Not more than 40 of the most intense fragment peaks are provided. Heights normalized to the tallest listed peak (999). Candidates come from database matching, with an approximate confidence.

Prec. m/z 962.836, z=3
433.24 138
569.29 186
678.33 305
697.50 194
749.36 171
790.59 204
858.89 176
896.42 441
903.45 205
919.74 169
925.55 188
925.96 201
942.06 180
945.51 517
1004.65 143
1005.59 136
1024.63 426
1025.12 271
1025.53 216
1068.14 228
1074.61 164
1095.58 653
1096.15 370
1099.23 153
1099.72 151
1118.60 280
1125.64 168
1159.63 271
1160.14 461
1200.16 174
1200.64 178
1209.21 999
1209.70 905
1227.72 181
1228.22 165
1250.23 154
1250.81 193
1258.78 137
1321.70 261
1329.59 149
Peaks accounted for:
m/z 433.24: y4
m/z 903.45: y9
m/z 1004.65: y10
m/z 1321.70: y13
m/z 1095.58: y21^2
m/z 1159.63: y22^2
m/z 1209.21: y23^2
m/z 1258.78: y24^2
m/z 1329.59: y26^2
m/z 569.29: b6
m/z 697.50: b7
m/z 942.06: b18^2
m/z 1227.72: b24^2
m/z 1118.60: y11-NH3
m/z 1200.16: y23-H2O^2
Sequence: DLAAVVQPAELLFVVDAMTGQDAVNTAK
Confidence in the match: fairly confident
Theoretical neutral mass: 2885.4845 Da
Explained intensity: 38%
Backbone bonds with an ion: 9 of 27
Neutral mass: 2885.486 Da

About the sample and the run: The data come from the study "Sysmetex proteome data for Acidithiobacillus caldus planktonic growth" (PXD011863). Origin (species): Acidithiobacillus caldus. Sample details: material: planktonic cells. Digestion enzyme: trypsin. Acquired on LTQ Orbitrap Elite. Fragment m/z values are accurate only to about 0.5.